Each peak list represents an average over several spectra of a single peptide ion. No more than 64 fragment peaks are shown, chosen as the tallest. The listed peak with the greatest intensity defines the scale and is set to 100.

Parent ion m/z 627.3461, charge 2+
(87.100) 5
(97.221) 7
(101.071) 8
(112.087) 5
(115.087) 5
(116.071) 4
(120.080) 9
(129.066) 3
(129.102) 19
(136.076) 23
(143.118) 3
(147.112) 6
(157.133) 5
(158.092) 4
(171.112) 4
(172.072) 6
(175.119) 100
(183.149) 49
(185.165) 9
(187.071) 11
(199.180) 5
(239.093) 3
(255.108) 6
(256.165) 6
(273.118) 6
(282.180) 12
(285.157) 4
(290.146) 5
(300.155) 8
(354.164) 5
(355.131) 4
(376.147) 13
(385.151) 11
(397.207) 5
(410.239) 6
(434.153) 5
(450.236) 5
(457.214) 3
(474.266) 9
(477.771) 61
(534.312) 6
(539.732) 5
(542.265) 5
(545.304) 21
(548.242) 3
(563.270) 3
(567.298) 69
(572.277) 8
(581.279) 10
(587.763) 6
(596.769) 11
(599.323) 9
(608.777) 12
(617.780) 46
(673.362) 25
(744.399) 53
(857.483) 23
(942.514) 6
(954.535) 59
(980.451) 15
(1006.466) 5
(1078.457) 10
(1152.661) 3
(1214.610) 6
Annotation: {"y1": 175.119, "y9²⁺": 477.771, "y9": 954.535, "y7": 744.399, "y6": 673.362, "y8": 857.483, "y5": 545.304, "int. PLA": 282.180, "b2": 187.071, "y4": 474.266, "b3": 300.155, "immonium Q": 101.071, "y10²⁺": 534.312, "y2-NH3": 273.118, "int. PLAQ": 410.239, "int. AAI": 256.165, "y2": 290.146, "immonium R-NH3": 112.087, "b4": 397.207, "y1-NH3": 158.092}
Rank 1: ADLPLAQAAIDR
Probability correct: 99%
Molecular formula: C54H92N16O18
Matched intensity: 49%
Bonds covered: 9 of 11
From protein: Outer membrane protein assembly factor BamD (bamD, P0AC02)
Residues: 83-94
Order taken from the database: A1-D2, A9-I10

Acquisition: The sample derives from Escherichia coli. The method of fragmentation was HCD.